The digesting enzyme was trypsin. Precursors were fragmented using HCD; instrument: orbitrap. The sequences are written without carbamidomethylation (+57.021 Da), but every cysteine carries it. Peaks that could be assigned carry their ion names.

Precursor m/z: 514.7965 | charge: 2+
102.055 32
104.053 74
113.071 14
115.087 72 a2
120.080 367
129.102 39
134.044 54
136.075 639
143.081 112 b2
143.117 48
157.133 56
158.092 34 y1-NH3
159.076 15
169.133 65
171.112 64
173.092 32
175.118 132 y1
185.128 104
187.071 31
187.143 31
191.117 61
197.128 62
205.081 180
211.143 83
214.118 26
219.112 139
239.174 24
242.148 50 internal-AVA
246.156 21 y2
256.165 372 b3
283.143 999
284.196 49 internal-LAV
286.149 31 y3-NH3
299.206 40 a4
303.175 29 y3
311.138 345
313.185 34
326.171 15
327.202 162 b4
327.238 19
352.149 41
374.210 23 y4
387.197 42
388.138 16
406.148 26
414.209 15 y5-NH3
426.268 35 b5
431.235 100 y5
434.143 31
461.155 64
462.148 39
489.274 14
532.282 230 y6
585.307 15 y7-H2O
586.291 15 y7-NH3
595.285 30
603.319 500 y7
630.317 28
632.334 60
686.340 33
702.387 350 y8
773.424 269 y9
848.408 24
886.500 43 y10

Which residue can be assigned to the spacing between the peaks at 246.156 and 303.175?
Difference 57.019, in line with glycine (G) (residue mass 57.021).

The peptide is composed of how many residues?
It contains 12 residues.

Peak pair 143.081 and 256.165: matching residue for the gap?
Difference 113.084, in line with leucine or isoleucine (L/I) (residue mass 113.084).

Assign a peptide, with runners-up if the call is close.
AALAVATGAGAR
Estimated probability: 0.99
Lower-ranked matches: none

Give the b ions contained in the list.
b2, b3, b4 and b5.

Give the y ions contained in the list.
y1, y2, y3, y4, y5, y6, y7, y8, y9 and y10.